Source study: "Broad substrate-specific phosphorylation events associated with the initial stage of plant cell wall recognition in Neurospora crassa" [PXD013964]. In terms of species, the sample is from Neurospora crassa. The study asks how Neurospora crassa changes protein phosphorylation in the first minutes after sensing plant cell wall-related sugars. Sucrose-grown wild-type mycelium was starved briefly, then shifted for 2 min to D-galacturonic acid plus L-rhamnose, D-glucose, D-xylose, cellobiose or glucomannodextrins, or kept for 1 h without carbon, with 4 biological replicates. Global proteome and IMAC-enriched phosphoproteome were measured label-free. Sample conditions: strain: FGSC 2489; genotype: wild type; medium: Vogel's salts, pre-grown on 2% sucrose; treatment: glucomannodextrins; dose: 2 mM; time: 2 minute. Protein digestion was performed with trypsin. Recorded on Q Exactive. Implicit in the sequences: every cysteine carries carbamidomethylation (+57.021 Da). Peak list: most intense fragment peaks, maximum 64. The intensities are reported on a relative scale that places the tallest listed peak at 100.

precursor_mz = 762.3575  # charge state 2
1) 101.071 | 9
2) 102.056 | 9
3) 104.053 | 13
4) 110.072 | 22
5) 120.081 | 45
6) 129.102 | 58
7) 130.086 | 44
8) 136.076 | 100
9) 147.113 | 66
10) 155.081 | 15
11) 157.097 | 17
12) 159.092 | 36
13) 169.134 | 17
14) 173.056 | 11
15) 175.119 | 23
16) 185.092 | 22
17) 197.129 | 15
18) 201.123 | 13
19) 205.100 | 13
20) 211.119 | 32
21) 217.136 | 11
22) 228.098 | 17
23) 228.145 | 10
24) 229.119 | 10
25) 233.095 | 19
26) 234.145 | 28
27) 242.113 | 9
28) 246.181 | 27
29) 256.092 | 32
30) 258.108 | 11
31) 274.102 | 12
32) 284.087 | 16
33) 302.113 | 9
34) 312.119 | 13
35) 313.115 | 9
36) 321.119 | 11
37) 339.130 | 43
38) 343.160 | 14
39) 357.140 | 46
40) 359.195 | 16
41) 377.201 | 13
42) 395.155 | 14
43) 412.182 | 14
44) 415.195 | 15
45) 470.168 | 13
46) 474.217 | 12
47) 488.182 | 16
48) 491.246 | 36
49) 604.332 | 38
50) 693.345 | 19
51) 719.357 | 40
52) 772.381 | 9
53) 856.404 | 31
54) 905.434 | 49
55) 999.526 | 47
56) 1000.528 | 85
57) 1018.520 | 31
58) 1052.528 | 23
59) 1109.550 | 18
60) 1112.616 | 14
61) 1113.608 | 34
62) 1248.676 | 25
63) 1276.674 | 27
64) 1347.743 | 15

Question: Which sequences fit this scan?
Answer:
1. DGTTMLWDLNE(+14.02)SK (90%)

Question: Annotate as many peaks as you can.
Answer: 147.113 y1, 129.102 y1-H2O, 905.434 y7, 357.140 b4-H2O, 130.086 y1-NH3, 719.357 y6, 604.332 y5, 159.092 immonium W, 491.246 y4, 256.092 b3-H2O, 1018.520 y8, 234.145 y2, 488.182 b5-H2O, 359.195 y3-H2O, 415.195 int. LWD, 343.160 int. DLN, 377.201 y3, 104.053 immonium M, 274.102 b3, 474.217 y4-NH3, 173.056 b2

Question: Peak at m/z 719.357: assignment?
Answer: That peak, m/z 719.357, is y6: the last 6 residues (DLNESK), charge 1+.

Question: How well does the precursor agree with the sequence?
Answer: Referenced to the computed m/z of 762.3560, the error is +2.0 ppm.

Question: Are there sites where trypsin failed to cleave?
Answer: None present.